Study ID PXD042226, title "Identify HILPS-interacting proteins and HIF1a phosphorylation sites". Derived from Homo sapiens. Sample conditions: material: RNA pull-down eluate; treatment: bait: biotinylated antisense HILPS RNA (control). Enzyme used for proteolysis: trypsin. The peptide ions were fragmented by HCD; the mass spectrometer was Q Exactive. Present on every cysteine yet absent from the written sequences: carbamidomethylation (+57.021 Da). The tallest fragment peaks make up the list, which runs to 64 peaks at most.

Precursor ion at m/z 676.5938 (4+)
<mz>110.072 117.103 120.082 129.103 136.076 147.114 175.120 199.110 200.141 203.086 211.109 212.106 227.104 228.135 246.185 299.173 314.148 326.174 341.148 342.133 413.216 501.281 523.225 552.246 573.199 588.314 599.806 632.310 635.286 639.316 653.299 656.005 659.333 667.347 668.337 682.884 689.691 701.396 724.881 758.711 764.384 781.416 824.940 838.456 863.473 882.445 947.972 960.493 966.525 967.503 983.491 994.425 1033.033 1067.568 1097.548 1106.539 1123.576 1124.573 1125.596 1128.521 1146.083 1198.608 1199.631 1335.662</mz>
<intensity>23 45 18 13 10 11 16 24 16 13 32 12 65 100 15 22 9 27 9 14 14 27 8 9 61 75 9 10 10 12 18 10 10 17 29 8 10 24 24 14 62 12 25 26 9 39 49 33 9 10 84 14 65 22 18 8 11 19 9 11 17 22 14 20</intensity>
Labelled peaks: 110.072 imm. H; 175.120 y1; 199.110 internal PT; 200.141 a2; 203.086 internal AM; 211.109 b2-NH3; 212.106 internal NP; 227.104 internal PE; 228.135 b2; 299.173 b3; 314.148 internal QAN; 326.174 internal PEV; 341.148 internal NPE; 413.216 b4; 501.281 y4; 588.314 y5; 599.806 y10^2; 632.310 y16^3; 639.316 b6; 656.005 y17^3; 659.333 y11-H2O^2; 668.337 y11^2; 701.396 y6; 724.881 y12^2; 764.384 y20^3; 781.416 y13^2; 824.940 y14^2; 838.456 y7; 882.445 y15^2; 947.972 y16^2; 966.525 y8; 983.491 y17^2; 1033.033 y18^2; 1067.568 y9; 1097.548 y19^2; 1146.083 y20^2; 1198.608 y10; 1335.662 y11
Peptide: VQANPEVAMDSIIHMTQHISPTQR
Conf.: secure, 99%
Mods: none | Elemental formula: C114H187N35O37S2 | Monoisotopic mass: 2702.3269 Da | Precursor error: +7.1 ppm | Intensity explained: 72% | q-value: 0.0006 | Taxon: Homo sapiens | Specificity: one end was not made by the enzyme | Order not shown by the fragments: V1-Q2, P21-Q23